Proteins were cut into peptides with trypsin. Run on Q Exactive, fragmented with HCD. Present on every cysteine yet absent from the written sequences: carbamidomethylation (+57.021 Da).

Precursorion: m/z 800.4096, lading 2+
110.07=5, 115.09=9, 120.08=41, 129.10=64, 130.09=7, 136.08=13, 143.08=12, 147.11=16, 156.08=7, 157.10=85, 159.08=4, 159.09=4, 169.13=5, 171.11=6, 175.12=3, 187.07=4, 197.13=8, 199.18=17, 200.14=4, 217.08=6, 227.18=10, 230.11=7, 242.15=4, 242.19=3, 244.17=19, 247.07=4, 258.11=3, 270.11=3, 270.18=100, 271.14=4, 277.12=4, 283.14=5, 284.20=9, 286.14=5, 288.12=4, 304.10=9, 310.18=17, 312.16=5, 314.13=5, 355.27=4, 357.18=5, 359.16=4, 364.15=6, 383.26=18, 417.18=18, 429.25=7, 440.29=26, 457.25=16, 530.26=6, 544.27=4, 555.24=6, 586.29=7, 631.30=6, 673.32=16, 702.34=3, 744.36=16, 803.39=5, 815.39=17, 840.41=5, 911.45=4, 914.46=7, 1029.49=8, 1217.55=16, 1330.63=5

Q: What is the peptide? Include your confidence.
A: [Carbamyl]-IIIGMDVAASEFYK [90%]

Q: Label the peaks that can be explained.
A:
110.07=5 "?", 115.09=9 "int(AA-CO)", 120.08=41 "immonium F", 129.10=64 "a1", 130.09=7 "y1-NH3", 136.08=13 "immonium Y", 143.08=12 "int(AA)", 147.11=16 "y1", 156.08=7 "?", 157.10=85 "b1", 159.08=4 "int(AS)", 159.09=4 "?", 169.13=5 "?", 171.11=6 "int(IG)", 175.12=3 "?", 187.07=4 "?", 197.13=8 "?", 199.18=17 "int(II-CO)", 200.14=4 "?", 217.08=6 "int(SE)", 227.18=10 "int(II)", 230.11=7 "int(AAS)", 242.15=4 "int(VAA)", 242.19=3 "a2", 244.17=19 "?", 247.07=4 "int(MD)", 258.11=3 "?", 270.11=3 "int(ASE-H2O)", 270.18=100 "b2", 271.14=4 "?", 277.12=4 "int(EF)", 283.14=5 "?", 284.20=9 "int(IIG)", 286.14=5 "int(DVA)", 288.12=4 "int(ASE)", 304.10=9 "int(GMD)", 310.18=17 "y2", 312.16=5 "?", 314.13=5 "?", 355.27=4 "a3", 357.18=5 "int(DVAA)", 359.16=4 "int(AASE)", 364.15=6 "int(SEF)", 383.26=18 "b3", 417.18=18 "int(IGMD)", 429.25=7 "?", 440.29=26 "b4", 457.25=16 "y3", 530.26=6 "?", 544.27=4 "?", 555.24=6 "?", 586.29=7 "y4", 631.30=6 "?", 673.32=16 "y5", 702.34=3 "?", 744.36=16 "y6", 803.39=5 "?", 815.39=17 "y7", 840.41=5 "?", 911.45=4 "?", 914.46=7 "y8", 1029.49=8 "y9", 1217.55=16 "y11", 1330.63=5 "y12"

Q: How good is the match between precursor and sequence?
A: The calculated m/z equals 800.4080; accordingly, the error equals +2.0 ppm.

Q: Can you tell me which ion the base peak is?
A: The identity of the m/z 270.18 peak is b2: the first 2 residues (II), charge 1+.

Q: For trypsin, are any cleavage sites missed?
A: No missed sites.